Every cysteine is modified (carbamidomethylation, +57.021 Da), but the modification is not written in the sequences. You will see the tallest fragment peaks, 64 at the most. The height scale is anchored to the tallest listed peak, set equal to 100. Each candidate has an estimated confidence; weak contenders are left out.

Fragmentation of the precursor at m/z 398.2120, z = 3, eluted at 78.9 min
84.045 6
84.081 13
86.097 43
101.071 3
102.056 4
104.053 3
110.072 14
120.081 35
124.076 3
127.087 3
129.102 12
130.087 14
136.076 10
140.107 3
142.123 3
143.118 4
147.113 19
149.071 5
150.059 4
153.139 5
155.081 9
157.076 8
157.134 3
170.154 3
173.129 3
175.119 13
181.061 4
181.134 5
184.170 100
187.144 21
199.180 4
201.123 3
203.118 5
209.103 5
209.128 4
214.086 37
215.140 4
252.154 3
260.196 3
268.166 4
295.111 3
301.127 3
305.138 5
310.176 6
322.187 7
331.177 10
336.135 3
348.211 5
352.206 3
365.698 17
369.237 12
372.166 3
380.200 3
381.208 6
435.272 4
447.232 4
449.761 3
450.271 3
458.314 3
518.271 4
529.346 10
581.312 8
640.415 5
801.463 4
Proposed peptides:
1. FM[Oxidation]PGLLAHYK, probability 99%
PTMs: oxidation on M2
Molecular formula: C57H85N13O13S
Precursor error: +2.6 ppm
Matched intensity: 35%
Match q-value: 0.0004
Peaks accounted for: imm. L/I at 86.097, imm. F at 120.081, y1 at 147.113, y1-NH3 at 130.087, imm. H at 110.072, imm. K-NH3 at 84.081, y1-H2O at 129.102, imm. Y at 136.076, int. LAH at 322.187, y2 at 310.176, y3 at 447.232, int. PGL at 268.166, y7 at 801.463, int. LLAH at 435.272, y4 at 518.271, imm. M at 104.053, y8^2 at 449.761, b2 at 295.111, int. AHY at 372.166

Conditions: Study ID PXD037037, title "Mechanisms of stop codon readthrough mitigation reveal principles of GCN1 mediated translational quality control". The study's record names Caenorhabditis elegans and Homo sapiens. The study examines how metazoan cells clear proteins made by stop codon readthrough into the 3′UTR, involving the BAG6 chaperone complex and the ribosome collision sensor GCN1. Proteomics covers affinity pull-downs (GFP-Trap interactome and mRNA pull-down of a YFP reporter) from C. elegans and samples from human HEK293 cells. Digestion of the proteins employed trypsin. Instrument and fragmentation method: Q Exactive HF, HCD.